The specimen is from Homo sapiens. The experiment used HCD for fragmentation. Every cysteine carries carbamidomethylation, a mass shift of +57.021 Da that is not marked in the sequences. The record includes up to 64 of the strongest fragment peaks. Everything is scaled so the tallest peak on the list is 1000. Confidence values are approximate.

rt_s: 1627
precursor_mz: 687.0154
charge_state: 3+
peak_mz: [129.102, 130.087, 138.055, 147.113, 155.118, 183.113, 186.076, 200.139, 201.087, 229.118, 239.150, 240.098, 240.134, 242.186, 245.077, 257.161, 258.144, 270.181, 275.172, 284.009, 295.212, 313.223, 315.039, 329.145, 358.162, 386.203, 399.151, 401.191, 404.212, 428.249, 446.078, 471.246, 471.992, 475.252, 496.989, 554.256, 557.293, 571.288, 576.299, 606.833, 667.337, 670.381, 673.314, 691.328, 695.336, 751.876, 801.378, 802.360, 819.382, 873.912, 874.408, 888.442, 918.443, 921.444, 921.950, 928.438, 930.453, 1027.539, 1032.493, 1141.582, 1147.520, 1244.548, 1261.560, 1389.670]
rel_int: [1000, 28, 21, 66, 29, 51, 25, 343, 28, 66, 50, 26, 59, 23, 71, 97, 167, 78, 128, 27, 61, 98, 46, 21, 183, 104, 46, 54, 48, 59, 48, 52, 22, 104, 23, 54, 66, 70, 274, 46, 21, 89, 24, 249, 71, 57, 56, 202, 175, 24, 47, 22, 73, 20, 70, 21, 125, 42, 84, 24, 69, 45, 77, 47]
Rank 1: AKIDEIKNDNVQDTAEQK
Estimated confidence: high
Modifications: none | Elemental formula: C85H143N25O34 | Monoisotopic mass: 2058.0229 Da | Precursor mass error: +0.7 ppm | Explained intensity: 88% | Backbone bonds with an ion: 16 of 17 | Residues the ladder does not order: A1-K2
Peak labels:
129.102 → y1-H2O
130.087 → y1-NH3
147.113 → y1
183.113 → b2-NH3
200.139 → b2
201.087 → internal-AE
229.118 → internal-ID
242.186 → internal-KI
245.077 → internal-DE
257.161 → y2-H2O
258.144 → y2-NH3
275.172 → y2
295.212 → b3-H2O
313.223 → b3
329.145 → internal-DNV
358.162 → internal-IDE
386.203 → y3-H2O
401.191 → y7-H2O^2+
404.212 → y3
428.249 → b4
471.246 → internal-IDEI
475.252 → y4
557.293 → b5
571.288 → b10^2+
576.299 → y5
670.381 → b6
673.314 → y6-H2O
691.328 → y6
695.336 → y12^2+
751.876 → y13^2+
801.378 → y7-H2O
802.360 → y7-NH3
819.382 → y7
873.912 → y15^2+
874.408 → y15^2+ 13C
918.443 → y8
921.444 → y16-H2O^2+
921.950 → y16-NH3^2+
930.453 → y16^2+
1027.539 → b9
1032.493 → y9
1141.582 → b10
1147.520 → y10
1244.548 → y11-NH3
1261.560 → y11
1389.670 → y12